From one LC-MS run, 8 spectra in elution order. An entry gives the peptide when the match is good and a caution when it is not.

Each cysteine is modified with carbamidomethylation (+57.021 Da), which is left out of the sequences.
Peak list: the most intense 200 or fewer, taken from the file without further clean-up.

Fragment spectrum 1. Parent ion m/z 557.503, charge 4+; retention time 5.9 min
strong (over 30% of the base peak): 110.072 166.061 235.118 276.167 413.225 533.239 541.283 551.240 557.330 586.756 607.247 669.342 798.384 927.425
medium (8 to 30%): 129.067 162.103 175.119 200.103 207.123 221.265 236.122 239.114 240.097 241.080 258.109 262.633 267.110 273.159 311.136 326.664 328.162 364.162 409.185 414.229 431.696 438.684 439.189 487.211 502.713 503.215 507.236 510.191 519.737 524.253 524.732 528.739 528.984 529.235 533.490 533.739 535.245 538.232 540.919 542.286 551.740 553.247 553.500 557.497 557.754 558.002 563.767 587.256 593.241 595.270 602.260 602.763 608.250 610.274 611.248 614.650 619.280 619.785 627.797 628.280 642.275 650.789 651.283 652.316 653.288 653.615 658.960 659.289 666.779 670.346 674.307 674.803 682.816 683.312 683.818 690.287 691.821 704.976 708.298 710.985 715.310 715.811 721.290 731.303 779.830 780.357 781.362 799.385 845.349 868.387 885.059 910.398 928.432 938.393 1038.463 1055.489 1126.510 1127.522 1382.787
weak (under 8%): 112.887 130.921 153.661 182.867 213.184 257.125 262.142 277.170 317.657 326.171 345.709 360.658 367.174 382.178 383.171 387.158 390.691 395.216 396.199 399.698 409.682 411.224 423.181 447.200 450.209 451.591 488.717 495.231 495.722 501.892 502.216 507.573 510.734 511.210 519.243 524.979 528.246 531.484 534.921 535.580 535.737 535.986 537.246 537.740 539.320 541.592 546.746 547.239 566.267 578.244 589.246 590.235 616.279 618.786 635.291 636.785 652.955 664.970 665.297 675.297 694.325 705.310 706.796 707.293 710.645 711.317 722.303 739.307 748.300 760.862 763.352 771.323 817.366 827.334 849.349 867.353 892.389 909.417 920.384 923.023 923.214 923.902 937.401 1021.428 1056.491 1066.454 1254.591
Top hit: QQMIDFYENYIM[Oxidation]SENASK [speculative]
Assigned peaks:
| m/z | ion |
|---|---|
| 239.11 | b2-H2O |
| 240.10 | b2-NH3 |
| 257.13 | b2 |
| 553.25 | precursor-NH3⁴⁺ |
| 553.50 | precursor-NH3⁴⁺ isotope |
| 557.50 | precursor⁴⁺ |
| 578.24 | y10-NH3²⁺ |
| 586.76 | y10²⁺ |
| 587.26 | y10²⁺ isotope |
| 616.28 | b5 |
| 635.29 | y6 |
| 642.28 | y11-H2O²⁺ |
| 763.35 | b6 |

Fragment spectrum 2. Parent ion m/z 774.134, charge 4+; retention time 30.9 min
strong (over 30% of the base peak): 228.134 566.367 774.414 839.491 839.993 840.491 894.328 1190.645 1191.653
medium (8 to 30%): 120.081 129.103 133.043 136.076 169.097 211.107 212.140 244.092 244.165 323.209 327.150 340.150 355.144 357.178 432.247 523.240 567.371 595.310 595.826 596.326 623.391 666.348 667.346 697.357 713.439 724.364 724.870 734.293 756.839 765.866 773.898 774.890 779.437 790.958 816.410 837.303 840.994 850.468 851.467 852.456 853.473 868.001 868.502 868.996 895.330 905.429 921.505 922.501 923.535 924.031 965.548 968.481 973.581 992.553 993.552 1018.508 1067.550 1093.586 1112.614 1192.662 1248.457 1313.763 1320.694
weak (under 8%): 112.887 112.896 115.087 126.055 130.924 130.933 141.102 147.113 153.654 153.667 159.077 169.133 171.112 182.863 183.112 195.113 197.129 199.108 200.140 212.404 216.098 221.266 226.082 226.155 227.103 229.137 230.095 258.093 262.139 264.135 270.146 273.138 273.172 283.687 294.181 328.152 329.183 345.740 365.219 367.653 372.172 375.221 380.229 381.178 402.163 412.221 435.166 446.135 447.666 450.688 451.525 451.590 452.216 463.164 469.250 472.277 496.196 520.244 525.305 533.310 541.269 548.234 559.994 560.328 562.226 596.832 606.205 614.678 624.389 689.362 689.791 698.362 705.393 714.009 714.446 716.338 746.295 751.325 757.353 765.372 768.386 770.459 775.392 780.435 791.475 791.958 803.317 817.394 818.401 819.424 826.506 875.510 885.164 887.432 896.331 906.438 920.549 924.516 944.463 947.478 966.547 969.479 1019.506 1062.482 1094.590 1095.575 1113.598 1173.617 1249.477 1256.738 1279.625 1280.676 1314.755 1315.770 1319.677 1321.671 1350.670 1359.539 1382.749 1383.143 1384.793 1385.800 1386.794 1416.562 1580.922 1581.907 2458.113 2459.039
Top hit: not identified
Part of the spectrum fits: VPANFISEGLDQTR [z=2] - b2 197.13, y6 689.36, y7 818.40, y8 905.43, y11 1279.63, y12 1350.67

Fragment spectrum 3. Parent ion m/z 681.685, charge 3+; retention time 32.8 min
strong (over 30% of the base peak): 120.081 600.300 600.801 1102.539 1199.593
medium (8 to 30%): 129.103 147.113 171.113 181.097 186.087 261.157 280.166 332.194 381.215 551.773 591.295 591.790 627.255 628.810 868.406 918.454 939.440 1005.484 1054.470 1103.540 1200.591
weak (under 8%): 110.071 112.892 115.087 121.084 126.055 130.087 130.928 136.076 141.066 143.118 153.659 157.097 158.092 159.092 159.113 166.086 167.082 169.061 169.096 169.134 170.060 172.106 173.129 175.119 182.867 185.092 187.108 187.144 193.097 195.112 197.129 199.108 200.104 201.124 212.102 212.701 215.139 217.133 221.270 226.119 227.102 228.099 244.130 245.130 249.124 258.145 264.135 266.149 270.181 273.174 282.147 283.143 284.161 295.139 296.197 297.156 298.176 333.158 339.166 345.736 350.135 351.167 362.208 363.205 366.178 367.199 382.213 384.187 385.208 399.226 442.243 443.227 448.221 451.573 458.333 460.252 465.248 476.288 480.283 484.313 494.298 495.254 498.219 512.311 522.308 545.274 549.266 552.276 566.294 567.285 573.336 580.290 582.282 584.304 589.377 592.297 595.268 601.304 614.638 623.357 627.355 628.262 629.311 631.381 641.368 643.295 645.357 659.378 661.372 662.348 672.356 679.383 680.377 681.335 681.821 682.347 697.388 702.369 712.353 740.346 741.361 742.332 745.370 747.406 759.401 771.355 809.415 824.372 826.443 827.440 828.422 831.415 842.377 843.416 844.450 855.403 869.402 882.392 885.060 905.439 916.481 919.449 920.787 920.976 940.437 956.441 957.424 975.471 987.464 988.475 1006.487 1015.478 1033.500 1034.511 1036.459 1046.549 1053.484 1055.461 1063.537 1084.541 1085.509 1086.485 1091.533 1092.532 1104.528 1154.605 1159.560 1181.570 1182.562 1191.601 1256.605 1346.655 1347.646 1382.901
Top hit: QPALSSIFPMCSSTYLLK [good]
Modifications: only the fixed ones
Assigned peaks:
| m/z | ion |
|---|---|
| 120.08 | immonium F |
| 121.08 | immonium F isotope |
| 129.10 | y1-H2O |
| 130.09 | y1-NH3 |
| 136.08 | immonium Y |
| 147.11 | y1 |
| 169.10 | internal-PA |
| 173.13 | internal-LS-CO |
| 187.14 | y3²⁺ |
| 201.12 | internal-LS |
| 217.13 | internal-FP-CO |
| 226.12 | b2 |
| 245.13 | internal-FP |
| 297.16 | b3 |
| 551.77 | y9²⁺ |
| 552.28 | y9²⁺ isotope |
| 566.29 | b6-H2O |
| 567.29 | b6-NH3 |
| 584.30 | b6 |
| 591.30 | y10-H2O²⁺ |
| 600.30 | y10²⁺ |
| 600.80 | y10²⁺ isotope |
| 601.30 | y10²⁺ 2nd isotope |
| 679.38 | b7-H2O |
| 697.39 | b7 |
| 826.44 | b8-H2O |
| 827.44 | b8-H2O isotope |
| 844.45 | b8 |
| 1085.51 | y9-NH3 |
| 1102.54 | y9 |
| 1103.54 | y9 isotope |
| 1181.57 | y10-H2O |
| 1199.59 | y10 |
| 1200.59 | y10 isotope |
| 1346.66 | y11 |

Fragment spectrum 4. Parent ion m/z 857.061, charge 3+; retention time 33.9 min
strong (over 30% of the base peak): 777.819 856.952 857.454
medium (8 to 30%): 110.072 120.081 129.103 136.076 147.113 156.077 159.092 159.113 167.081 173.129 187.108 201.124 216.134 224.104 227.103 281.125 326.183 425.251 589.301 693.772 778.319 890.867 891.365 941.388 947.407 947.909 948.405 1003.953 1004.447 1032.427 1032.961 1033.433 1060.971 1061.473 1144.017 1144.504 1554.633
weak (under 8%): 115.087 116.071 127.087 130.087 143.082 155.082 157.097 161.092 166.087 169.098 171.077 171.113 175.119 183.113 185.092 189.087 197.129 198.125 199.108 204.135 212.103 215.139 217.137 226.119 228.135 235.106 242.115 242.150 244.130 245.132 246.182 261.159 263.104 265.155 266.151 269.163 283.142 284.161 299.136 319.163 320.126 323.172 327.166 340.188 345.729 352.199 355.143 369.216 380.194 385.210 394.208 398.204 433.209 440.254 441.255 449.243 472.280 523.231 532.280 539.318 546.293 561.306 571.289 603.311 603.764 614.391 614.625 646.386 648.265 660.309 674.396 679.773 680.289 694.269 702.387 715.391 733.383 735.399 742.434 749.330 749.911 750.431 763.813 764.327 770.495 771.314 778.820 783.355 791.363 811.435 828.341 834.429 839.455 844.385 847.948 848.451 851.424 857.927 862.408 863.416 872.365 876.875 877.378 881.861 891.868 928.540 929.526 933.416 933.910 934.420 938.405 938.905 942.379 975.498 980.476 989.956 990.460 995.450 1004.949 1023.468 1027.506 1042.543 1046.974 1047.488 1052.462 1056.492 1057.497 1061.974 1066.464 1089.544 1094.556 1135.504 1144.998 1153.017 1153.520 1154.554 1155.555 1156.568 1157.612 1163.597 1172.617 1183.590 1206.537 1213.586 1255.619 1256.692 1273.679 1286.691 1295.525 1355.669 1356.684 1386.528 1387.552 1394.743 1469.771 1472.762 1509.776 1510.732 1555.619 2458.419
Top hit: not identified

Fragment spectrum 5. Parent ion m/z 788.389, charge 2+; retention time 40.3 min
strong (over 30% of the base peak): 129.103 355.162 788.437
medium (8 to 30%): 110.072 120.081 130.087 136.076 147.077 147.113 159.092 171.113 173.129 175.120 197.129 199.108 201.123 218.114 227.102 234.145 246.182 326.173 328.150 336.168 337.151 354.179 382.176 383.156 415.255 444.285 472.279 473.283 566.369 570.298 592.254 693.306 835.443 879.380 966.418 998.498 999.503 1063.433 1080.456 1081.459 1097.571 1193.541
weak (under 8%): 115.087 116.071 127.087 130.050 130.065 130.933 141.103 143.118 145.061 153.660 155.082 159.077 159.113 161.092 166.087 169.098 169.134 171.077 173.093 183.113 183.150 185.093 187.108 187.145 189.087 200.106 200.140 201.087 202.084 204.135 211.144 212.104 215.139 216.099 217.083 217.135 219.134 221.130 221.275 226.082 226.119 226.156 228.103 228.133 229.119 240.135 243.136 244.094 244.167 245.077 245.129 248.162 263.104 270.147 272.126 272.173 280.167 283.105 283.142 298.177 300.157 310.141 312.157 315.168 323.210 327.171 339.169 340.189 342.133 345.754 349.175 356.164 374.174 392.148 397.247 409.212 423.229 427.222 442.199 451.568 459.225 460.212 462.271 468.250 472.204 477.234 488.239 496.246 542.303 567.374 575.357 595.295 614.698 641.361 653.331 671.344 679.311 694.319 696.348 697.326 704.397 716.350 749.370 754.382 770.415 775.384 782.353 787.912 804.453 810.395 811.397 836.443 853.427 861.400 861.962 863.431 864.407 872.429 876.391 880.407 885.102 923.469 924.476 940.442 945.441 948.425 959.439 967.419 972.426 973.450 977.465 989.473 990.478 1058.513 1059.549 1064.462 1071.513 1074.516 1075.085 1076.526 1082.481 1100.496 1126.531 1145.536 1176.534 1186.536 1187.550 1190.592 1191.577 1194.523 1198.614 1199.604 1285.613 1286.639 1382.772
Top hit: not identified

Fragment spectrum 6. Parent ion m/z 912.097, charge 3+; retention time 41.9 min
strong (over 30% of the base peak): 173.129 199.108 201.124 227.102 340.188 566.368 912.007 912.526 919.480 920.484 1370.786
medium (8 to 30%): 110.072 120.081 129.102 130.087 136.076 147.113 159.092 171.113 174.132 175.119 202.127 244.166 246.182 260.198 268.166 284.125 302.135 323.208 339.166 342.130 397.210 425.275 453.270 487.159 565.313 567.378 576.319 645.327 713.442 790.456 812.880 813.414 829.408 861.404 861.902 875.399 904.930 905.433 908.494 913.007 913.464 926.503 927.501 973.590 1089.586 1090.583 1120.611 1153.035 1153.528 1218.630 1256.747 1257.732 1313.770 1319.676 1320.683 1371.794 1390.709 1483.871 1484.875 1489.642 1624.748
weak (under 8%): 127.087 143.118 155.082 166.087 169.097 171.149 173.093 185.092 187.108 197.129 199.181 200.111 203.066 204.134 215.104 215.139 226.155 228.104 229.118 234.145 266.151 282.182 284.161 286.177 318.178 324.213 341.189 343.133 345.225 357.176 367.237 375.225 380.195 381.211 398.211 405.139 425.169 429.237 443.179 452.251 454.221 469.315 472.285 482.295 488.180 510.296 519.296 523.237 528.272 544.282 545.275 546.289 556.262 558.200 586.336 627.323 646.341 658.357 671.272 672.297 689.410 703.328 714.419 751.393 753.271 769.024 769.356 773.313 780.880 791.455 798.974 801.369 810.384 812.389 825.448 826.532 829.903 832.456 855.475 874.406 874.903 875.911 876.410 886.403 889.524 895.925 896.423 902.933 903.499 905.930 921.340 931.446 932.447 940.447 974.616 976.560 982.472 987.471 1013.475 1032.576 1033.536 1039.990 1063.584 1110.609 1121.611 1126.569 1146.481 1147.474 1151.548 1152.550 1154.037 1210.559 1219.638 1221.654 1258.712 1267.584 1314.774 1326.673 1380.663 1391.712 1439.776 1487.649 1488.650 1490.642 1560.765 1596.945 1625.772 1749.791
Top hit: none found

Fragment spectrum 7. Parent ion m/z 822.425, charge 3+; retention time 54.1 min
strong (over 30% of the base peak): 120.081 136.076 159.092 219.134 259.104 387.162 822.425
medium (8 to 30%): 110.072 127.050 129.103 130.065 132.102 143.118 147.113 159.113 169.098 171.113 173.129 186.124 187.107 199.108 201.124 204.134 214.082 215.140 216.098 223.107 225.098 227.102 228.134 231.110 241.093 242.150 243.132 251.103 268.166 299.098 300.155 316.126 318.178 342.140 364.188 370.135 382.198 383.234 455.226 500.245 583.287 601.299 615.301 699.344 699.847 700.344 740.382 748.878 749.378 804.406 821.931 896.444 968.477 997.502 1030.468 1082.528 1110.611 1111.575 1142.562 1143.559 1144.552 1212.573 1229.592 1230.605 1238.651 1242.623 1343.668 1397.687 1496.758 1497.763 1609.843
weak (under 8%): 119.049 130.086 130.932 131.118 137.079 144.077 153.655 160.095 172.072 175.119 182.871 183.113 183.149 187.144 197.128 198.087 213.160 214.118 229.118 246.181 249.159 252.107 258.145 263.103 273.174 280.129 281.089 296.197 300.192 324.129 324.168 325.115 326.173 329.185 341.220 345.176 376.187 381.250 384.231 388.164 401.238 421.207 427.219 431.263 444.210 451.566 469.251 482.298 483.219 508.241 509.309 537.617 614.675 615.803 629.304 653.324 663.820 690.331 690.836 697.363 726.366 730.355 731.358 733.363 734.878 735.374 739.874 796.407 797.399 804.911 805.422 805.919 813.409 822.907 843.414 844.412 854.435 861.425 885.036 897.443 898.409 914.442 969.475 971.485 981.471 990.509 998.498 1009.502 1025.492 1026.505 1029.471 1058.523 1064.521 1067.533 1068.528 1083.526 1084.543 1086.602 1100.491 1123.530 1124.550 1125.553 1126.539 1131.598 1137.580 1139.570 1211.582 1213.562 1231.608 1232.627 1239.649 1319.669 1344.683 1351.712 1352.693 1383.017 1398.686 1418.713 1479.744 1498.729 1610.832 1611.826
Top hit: unknown

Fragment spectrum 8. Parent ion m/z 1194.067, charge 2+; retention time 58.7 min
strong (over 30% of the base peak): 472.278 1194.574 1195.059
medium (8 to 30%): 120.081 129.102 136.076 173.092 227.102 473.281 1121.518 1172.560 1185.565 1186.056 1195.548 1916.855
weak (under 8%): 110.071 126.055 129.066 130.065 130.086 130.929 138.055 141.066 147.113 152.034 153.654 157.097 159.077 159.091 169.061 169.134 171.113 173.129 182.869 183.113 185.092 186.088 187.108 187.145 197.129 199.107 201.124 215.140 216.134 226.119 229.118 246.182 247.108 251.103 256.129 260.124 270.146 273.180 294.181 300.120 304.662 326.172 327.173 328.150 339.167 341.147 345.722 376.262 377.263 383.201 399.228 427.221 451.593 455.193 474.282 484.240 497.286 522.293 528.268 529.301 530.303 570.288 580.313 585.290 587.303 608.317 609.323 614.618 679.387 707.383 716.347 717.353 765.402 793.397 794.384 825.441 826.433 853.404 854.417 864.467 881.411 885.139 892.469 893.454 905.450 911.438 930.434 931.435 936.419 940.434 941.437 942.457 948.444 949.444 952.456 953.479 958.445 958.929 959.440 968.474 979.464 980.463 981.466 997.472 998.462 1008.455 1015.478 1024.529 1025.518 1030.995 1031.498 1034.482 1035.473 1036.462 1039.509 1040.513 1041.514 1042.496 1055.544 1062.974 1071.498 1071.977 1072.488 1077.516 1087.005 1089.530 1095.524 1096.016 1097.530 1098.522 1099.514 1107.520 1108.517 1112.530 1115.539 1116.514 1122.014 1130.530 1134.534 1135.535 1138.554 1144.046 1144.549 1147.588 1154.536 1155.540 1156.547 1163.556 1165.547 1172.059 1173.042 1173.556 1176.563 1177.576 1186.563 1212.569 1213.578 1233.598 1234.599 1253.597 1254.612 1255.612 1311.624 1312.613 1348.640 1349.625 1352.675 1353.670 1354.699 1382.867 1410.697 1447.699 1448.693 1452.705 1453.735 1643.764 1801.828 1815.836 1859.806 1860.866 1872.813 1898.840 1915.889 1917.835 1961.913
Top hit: no reliable match

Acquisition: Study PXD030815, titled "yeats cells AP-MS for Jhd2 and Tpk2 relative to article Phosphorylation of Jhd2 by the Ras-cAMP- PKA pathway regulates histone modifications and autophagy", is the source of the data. The sample derives from Saccharomyces cerevisiae. The study asks how glucose availability, via the Ras-cAMP-PKA pathway, regulates histone H3K4 trimethylation through phosphorylation of the demethylase Jhd2 by the PKA subunit Tpk2. Affinity purification-mass spectrometry of tagged Jhd2 and Tpk2 from yeast was used to find interacting proteins and to map Jhd2 phosphorylation sites (S321, S340). The sample: material: affinity-purified protein complexes from cell lysate; medium: YPD rich medium; time: grown to OD600 1.0; extract: anti-FLAG or IgG bead affinity purification, on-bead trypsin digest. The digestion used trypsin. Recorded with HCD fragmentation (instrument: Q Exactive HF).